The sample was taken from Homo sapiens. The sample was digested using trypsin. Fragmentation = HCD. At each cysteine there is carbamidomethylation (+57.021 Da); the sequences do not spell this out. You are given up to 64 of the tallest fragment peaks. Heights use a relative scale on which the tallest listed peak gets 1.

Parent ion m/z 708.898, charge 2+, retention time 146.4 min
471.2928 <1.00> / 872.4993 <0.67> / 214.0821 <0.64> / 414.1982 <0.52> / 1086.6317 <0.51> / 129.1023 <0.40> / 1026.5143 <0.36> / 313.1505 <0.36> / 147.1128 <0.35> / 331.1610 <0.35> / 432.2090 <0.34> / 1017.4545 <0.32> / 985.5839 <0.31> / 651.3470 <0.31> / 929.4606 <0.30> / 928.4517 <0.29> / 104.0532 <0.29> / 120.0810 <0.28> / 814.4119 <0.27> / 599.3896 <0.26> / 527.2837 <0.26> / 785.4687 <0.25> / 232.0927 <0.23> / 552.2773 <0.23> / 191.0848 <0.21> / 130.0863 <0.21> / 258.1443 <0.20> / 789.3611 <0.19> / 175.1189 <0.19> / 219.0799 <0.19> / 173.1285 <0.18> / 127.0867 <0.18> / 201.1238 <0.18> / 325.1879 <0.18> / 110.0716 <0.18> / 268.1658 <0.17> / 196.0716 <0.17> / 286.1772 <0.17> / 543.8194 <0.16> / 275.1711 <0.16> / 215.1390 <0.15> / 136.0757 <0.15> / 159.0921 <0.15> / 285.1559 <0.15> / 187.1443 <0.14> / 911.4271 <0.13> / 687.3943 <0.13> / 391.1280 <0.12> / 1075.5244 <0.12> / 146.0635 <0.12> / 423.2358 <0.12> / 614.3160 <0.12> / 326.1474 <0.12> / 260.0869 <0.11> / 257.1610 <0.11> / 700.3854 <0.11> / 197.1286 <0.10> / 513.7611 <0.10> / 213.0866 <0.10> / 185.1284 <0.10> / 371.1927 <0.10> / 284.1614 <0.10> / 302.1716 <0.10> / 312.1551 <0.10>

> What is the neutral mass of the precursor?
1415.781 Da, obtained as 2 × (m/z − 1.00728).

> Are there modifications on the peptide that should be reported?
Yes, report carbamylation on the N-terminus.

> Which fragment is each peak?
{"147.1128": "y(1)+", "275.1711": "y(2)+", "471.2928": "y(4)+", "599.3896": "y(5)+", "785.4687": "y(6)+", "872.4993": "y(7)+", "985.5839": "y(8)+", "1086.6317": "y(9)+", "543.8194": "y(9)++", "232.0927": "b(2)+", "331.1610": "b(3)+", "432.2090": "b(4)+", "129.1023": "y(1)-H2O+", "130.0863": "y(1)-NH3+", "257.1610": "y(2)-H2O+", "258.1443": "y(2)-NH3+", "214.0821": "b(2)-H2O+", "313.1505": "b(3)-H2O+", "414.1982": "b(4)-H2O+", "527.2837": "b(5)-H2O+", "614.3160": "b(6)-H2O+", "513.7611": "b(9)-NH3++", "700.3854": "parent-NH3++", "173.1285": "internal TV-CO", "187.1443": "internal TL-CO", "197.1286": "internal PV", "201.1238": "internal TV", "215.1390": "internal TL", "284.1614": "internal TVT-H2O", "302.1716": "internal TVT", "325.1879": "internal PVQ", "159.0921": "Imm-W"}

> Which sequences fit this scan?
[Carbamyl]-STVTLSWKPVQK
Chance of being right: 0.99

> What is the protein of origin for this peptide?
Apoptosis inhibitor 5 (API5, Q9BZZ5), residues 437 to 448.

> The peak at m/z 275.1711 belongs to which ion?
At m/z 275.1711: y(2)+, corresponding to the last 2 residues (QK), charge 1+.

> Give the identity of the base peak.
m/z 471.2928 is labelled y(4)+, which refers to the last 4 residues (PVQK), charge 1+.

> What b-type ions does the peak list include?
b2, b3 and b4.